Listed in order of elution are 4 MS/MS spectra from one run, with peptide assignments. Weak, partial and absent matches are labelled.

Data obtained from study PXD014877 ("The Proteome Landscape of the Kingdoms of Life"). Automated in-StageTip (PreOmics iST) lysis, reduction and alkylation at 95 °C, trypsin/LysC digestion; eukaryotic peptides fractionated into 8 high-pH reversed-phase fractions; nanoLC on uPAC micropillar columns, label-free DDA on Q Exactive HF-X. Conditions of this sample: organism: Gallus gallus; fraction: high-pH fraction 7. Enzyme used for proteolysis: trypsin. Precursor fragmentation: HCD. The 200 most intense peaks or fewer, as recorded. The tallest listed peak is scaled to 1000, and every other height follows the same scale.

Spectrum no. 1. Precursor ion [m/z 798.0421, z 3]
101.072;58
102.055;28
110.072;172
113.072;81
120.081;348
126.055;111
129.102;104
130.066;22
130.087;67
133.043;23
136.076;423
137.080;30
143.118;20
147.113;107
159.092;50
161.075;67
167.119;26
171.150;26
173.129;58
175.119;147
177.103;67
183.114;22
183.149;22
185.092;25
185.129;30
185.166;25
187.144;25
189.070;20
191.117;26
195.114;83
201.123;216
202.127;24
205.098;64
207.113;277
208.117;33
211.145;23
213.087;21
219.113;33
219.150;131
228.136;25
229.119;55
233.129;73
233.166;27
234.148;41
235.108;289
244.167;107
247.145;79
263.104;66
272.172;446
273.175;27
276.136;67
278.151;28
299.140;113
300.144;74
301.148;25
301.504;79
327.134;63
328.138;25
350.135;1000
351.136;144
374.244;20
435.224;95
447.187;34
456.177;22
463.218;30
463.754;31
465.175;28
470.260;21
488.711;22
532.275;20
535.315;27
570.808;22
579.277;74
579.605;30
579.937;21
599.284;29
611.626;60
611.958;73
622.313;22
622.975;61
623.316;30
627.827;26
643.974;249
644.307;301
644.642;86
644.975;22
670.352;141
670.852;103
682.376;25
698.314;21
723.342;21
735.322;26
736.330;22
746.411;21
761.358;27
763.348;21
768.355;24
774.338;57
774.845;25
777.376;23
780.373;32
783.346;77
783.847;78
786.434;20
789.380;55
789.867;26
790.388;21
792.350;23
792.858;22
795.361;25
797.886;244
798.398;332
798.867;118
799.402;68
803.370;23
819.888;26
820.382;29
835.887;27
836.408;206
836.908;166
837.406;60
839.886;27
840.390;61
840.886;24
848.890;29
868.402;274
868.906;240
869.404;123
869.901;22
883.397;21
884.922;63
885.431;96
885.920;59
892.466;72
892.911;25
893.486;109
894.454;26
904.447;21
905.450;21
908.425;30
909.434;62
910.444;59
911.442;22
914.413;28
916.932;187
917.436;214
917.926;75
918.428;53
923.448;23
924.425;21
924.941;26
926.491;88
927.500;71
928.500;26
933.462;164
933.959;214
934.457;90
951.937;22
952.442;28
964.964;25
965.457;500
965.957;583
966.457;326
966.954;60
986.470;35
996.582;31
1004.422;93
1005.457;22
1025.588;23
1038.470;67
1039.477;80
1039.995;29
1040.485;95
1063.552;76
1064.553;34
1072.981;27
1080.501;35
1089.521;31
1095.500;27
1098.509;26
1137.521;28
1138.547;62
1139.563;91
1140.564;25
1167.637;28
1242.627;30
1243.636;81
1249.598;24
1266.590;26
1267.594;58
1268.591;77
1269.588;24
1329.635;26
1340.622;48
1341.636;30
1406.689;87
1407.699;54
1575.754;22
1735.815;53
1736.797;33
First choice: SFDIPPPPM[Oxidation]Q[Deamidated]SDHPFFSTISK
Est. probability: 0.80
Fragment assignments:
m/z 110.072: immonium H
m/z 120.081: immonium F
m/z 129.102: y1-H2O
m/z 130.087: y1-NH3
m/z 147.113: y1
m/z 207.113: a2
m/z 208.117: a2 isotope
m/z 234.148: y2
m/z 235.108: b2
m/z 350.135: b3
m/z 351.136: b3 isotope
m/z 435.224: a4
m/z 463.218: b4
m/z 463.754: y8++
m/z 532.275: y9++
m/z 535.315: y5
m/z 682.376: y6
m/z 819.888: y14++
m/z 836.408: y15-CH4SO++
m/z 836.908: y15-CH4SO++ isotope
m/z 837.406: y15-CH4SO++ 2nd isotope
m/z 868.402: y15++
m/z 868.906: y15++ isotope
m/z 869.404: y15++ 2nd isotope
m/z 869.901: y15++ 3rd isotope
m/z 908.425: y16-NH3++
m/z 916.932: y16++
m/z 917.436: y16++ isotope
m/z 926.491: y8
m/z 927.500: y8 isotope
m/z 928.500: y8 2nd isotope
m/z 933.462: y17-CH4SO++
m/z 933.959: y17-CH4SO++ isotope
m/z 934.457: y17-CH4SO++ 2nd isotope
m/z 965.457: y17++
m/z 965.957: y17++ isotope
m/z 966.457: y17++ 2nd isotope
m/z 966.954: y17++ 3rd isotope
m/z 1063.552: y9
m/z 1064.553: y9 isotope
m/z 1735.815: y15

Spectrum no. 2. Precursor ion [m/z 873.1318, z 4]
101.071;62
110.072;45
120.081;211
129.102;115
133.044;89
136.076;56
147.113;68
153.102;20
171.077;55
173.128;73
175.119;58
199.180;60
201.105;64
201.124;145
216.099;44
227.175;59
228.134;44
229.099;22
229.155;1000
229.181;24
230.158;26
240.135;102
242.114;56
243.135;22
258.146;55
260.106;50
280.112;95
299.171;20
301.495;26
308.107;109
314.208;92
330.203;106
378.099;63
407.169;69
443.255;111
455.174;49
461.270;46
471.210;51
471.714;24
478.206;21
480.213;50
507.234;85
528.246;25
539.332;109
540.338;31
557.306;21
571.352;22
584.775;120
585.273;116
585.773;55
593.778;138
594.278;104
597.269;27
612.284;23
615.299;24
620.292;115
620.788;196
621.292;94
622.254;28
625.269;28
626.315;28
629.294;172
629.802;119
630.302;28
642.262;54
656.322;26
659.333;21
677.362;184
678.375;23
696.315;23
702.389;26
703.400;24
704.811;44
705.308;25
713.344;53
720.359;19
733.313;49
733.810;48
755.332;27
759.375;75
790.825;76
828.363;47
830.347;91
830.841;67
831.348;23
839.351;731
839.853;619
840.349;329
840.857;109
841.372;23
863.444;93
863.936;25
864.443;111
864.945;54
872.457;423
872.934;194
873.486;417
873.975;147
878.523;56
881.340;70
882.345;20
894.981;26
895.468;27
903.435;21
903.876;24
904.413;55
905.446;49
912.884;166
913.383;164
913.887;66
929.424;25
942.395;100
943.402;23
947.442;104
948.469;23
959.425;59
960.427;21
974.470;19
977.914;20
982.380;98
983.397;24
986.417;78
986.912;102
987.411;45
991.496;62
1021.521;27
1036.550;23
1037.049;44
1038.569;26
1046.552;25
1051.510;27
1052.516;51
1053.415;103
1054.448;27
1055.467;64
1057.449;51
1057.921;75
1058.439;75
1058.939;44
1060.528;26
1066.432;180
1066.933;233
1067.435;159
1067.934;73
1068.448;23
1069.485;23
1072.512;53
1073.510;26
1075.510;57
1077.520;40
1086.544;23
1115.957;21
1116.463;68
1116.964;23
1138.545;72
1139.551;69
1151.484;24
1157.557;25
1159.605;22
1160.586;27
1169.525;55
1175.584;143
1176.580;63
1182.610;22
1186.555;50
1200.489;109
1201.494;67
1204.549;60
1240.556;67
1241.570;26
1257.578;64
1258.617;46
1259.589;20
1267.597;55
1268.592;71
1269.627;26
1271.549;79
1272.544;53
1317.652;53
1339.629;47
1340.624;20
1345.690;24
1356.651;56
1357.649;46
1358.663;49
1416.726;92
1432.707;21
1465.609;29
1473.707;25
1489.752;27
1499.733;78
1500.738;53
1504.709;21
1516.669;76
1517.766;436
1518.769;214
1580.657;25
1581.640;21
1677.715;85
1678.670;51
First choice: QSFTGHVSDINAVC[Carbamidomethyl]FFPN[Deamidated]GHAFATGSDDATC[Carbamidomethyl]R isolated at M+2
Est. probability: 0.90
Mods: carbamidomethylation on C14, deamidation on N18 and carbamidomethylation on C31
Molecular formula: C149H215N43O51S2
Monoisotopic mass: 3486.4994 Da
Order not fixed by the main ion series: Q1-S2, F3-D9, G25-D27, A29-C31
Fragment assignments:
m/z 101.071: a1
m/z 110.072: immonium H
m/z 120.081: immonium F
m/z 133.044: immonium C(cam)
m/z 175.119: y1
m/z 216.099: b2
m/z 228.134: int(IN)
m/z 260.106: int(VC[Carbamidomethyl])
m/z 280.112: int(C[Carbamidomethyl]F-CO)
m/z 299.171: int(INA)
m/z 308.107: int(C[Carbamidomethyl]F)
m/z 407.169: int(PN[Deamidated]GH)
m/z 455.174: int(C[Carbamidomethyl]FF)
m/z 471.210: b9-H2O++
m/z 471.714: b9-H2O++ isotope
m/z 478.206: int(PN[Deamidated]GHA)
m/z 480.213: b9++
m/z 507.234: y4
m/z 528.246: b10-NH3++
m/z 584.775: b11-H2O++
m/z 585.273: b11-H2O++ isotope
m/z 585.773: b11-H2O++ 2nd isotope
m/z 593.778: b11++
m/z 594.278: b11++ isotope
m/z 620.292: b12-H2O++
m/z 620.788: b12-NH3++
m/z 621.292: b12-NH3++ isotope
m/z 622.254: y5
m/z 625.269: int(PN[Deamidated]GHAF)
m/z 629.294: b12++
m/z 704.811: y13++
m/z 705.308: y13++ isotope
m/z 733.313: y14++
m/z 733.810: y14++ isotope
m/z 790.825: y15++
m/z 830.347: y16-H2O++
m/z 830.841: y16-H2O++ isotope
m/z 831.348: y16-H2O++ 2nd isotope
m/z 839.351: y16++
m/z 839.853: y16++ isotope
m/z 840.349: y16++ 2nd isotope
m/z 840.857: y16++ 3rd isotope
m/z 881.340: y8
m/z 882.345: y8 isotope
m/z 903.876: y17-H2O++
m/z 912.884: y17++
m/z 913.383: y17++ isotope
m/z 913.887: y17++ 2nd isotope
m/z 942.395: b9-NH3
m/z 943.402: b9-NH3 isotope
m/z 959.425: b9
m/z 960.427: b9 isotope
m/z 977.914: y18-NH3++
m/z 982.380: y9
m/z 986.417: y18++
m/z 986.912: y18++ isotope
m/z 987.411: y18++ 2nd isotope
m/z 1053.415: y10
m/z 1055.467: b10-NH3
m/z 1057.449: y19-H2O++
m/z 1057.921: y19-NH3++
m/z 1066.432: y19++
m/z 1066.933: y19++ isotope
m/z 1067.435: y19++ 2nd isotope
m/z 1067.934: y19++ 3rd isotope
m/z 1072.512: b10
m/z 1073.510: b10 isotope
m/z 1115.957: y20++
m/z 1116.463: y20++ isotope
m/z 1116.964: y20++ 2nd isotope
m/z 1151.484: y21++
m/z 1169.525: b11-NH3
m/z 1186.555: b11
m/z 1200.489: y11
m/z 1201.494: y11 isotope
m/z 1240.556: b12-NH3
m/z 1241.570: b12-NH3 isotope
m/z 1257.578: b12
m/z 1271.549: y12
m/z 1272.544: y12 isotope
m/z 1339.629: b13-NH3
m/z 1340.624: b13-NH3 isotope
m/z 1356.651: b13
m/z 1357.649: b13 isotope
m/z 1358.663: b13 2nd isotope
m/z 1465.609: y14
m/z 1516.669: b14
m/z 1580.657: y15
m/z 1677.715: y16

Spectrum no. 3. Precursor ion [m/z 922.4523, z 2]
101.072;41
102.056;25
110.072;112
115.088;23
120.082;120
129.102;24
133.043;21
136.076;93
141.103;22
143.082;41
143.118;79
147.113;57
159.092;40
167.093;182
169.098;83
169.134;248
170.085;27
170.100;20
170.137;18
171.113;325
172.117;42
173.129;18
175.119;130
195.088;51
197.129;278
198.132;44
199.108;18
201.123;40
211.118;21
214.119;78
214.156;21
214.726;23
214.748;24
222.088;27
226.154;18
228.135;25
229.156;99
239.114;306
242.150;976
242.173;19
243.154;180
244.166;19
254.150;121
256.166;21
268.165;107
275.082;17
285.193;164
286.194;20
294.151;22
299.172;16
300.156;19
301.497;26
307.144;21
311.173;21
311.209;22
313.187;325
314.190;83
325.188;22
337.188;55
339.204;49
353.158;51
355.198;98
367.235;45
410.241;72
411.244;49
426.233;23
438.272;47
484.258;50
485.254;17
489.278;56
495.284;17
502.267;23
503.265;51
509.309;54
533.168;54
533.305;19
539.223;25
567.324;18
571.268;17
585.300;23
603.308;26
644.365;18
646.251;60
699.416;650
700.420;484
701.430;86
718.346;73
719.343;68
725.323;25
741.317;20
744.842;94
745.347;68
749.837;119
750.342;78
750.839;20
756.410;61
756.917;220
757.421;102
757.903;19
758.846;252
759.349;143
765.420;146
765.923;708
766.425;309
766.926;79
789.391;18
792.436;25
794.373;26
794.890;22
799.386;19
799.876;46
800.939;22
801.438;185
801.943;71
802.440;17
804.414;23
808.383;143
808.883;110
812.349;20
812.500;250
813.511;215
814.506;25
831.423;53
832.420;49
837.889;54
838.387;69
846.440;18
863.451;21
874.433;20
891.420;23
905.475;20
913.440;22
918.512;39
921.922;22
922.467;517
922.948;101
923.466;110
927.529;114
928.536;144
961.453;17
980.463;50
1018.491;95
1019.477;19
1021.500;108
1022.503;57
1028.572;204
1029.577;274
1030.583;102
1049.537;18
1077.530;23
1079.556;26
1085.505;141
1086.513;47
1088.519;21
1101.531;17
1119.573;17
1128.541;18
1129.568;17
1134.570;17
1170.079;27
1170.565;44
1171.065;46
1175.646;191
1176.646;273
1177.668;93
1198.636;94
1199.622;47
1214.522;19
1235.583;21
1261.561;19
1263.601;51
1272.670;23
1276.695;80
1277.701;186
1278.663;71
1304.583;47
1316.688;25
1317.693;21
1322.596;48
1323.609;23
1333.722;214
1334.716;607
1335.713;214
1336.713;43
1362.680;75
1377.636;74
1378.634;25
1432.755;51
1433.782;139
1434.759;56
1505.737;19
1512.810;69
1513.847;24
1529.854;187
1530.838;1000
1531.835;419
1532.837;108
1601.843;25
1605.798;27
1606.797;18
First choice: THNGESVSYLFSH[Carbamidomethyl]VPL
Est. probability: 0.35
Fragment assignments:
m/z 102.056: immonium E
m/z 110.072: immonium H
m/z 120.082: immonium F
m/z 136.076: immonium Y
m/z 211.118: a2
m/z 229.156: y2
m/z 239.114: b2
m/z 353.158: b3
m/z 539.223: b5
m/z 725.323: b7
m/z 749.837: b13-H2O++
m/z 750.342: b13-H2O++ isotope
m/z 750.839: b13-H2O++ 2nd isotope
m/z 756.410: y6
m/z 758.846: b13++
m/z 759.349: b13++ isotope
m/z 794.890: y14-NH3++
m/z 799.386: b14-H2O++
m/z 799.876: b14-NH3++
m/z 808.383: b14++
m/z 808.883: b14++ isotope
m/z 812.349: b8
m/z 913.440: parent-H2O++
m/z 1088.519: b10
m/z 1235.583: b11
m/z 1304.583: b12-H2O
m/z 1322.596: b12
m/z 1323.609: b12 isotope
m/z 1605.798: y14
m/z 1606.797: y14 isotope

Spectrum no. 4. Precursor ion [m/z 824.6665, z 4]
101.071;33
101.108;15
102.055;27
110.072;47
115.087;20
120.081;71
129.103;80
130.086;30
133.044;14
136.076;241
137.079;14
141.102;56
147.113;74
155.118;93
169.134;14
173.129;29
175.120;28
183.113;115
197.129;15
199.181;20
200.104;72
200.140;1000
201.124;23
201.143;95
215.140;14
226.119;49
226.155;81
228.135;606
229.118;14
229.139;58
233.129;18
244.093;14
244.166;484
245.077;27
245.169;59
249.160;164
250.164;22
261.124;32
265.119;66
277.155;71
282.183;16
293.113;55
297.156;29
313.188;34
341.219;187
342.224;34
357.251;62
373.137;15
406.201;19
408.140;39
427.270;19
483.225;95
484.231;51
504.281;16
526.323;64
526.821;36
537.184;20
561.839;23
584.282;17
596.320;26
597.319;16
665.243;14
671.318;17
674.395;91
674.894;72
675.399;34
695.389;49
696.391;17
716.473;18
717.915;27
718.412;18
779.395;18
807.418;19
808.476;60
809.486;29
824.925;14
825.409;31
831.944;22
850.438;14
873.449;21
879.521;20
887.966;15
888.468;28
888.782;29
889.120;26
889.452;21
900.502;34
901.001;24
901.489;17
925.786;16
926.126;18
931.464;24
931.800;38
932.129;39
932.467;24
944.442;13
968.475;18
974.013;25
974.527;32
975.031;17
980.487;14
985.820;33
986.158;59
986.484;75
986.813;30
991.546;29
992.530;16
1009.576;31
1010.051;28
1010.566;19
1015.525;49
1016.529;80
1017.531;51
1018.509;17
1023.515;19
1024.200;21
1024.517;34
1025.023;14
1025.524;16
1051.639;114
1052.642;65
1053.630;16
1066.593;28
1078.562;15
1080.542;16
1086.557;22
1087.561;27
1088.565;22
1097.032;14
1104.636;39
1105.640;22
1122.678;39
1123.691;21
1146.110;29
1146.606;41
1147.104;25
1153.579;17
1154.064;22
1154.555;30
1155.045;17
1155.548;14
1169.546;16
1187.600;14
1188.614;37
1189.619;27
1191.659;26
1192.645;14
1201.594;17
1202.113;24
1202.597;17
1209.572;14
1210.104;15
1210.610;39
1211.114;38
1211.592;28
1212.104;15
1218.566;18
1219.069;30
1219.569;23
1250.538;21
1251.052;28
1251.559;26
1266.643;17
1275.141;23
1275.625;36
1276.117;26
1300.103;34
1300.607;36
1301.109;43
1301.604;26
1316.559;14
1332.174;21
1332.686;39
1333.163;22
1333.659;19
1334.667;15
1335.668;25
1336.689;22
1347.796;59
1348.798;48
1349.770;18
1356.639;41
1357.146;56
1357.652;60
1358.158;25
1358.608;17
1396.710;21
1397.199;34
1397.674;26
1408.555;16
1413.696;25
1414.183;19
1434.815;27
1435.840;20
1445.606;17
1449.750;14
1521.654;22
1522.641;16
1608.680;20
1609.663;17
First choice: NIIYEDEQC[Carbamidomethyl]LAFHDISPQAPTHFLVIPK
Est. probability: 0.99
Mods: carbamidomethylation on C9
Molecular formula: C151H227N37O44S
Monoisotopic mass: 3294.6383 Da
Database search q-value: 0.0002
Order not fixed by the main ion series: N1-I2, D6-Q8, C9-F12, H13-I15, P17-Q18, P20-T21, F23-V25
Fragment assignments:
m/z 101.071: immonium Q
m/z 101.108: immonium K
m/z 102.055: immonium E
m/z 110.072: immonium H
m/z 120.081: immonium F
m/z 129.103: y1-H2O
m/z 130.086: y1-NH3
m/z 133.044: immonium C(cam)
m/z 136.076: immonium Y
m/z 137.079: immonium Y isotope
m/z 147.113: y1
m/z 173.129: int(IS-CO)
m/z 183.113: int(IS-H2O)
m/z 200.104: int(QA)
m/z 200.140: a2
m/z 201.124: int(IS)
m/z 201.143: a2 isotope
m/z 226.119: int(PQ)
m/z 226.155: y2-H2O
m/z 228.135: b2
m/z 229.118: int(DI)
m/z 229.139: b2 isotope
m/z 244.166: y2
m/z 245.077: int(ED)
m/z 245.169: y2 isotope
m/z 249.160: int(IY-CO)
m/z 250.164: int(IY-CO) isotope
m/z 265.119: int(YE-CO)
m/z 277.155: int(IY)
m/z 293.113: int(YE)
m/z 297.156: int(PQA)
m/z 341.219: b3
m/z 342.224: b3 isotope
m/z 357.251: y3
m/z 373.137: int(DEQ)
m/z 406.201: int(IYE)
m/z 408.140: int(YED)
m/z 427.270: y7++
m/z 504.281: b4
m/z 526.323: y9++
m/z 526.821: y9++ isotope
m/z 537.184: int(YEDE)
m/z 561.839: y10++
m/z 596.320: int(PTHFL)
m/z 597.319: int(PTHFL) isotope
m/z 674.395: y12++
m/z 674.894: y12++ isotope
m/z 675.399: y12++ 2nd isotope
m/z 695.389: int(PTHFLV)
m/z 696.391: int(PTHFLV) isotope
m/z 716.473: y6
m/z 717.915: y13++
m/z 718.412: y13++ isotope
m/z 900.502: y16++
m/z 901.001: y16++ isotope
m/z 931.464: y24+++
m/z 931.800: y24+++ isotope
m/z 932.129: y24+++ 2nd isotope
m/z 932.467: y24+++ 3rd isotope
m/z 980.487: b25+++
m/z 985.820: y25+++
m/z 986.158: y25+++ isotope
m/z 986.484: y25+++ 2nd isotope
m/z 986.813: y25+++ 3rd isotope
m/z 1023.515: y26+++
m/z 1051.639: y9
m/z 1052.642: y9 isotope
m/z 1122.678: y10
m/z 1123.691: y10 isotope
m/z 1146.110: y20++
m/z 1146.606: y20++ isotope
m/z 1147.104: y20++ 2nd isotope
m/z 1332.174: y23++
m/z 1332.686: y23++ isotope
m/z 1347.796: y12
m/z 1348.798: y12 isotope
m/z 1396.710: y24++
m/z 1434.815: y13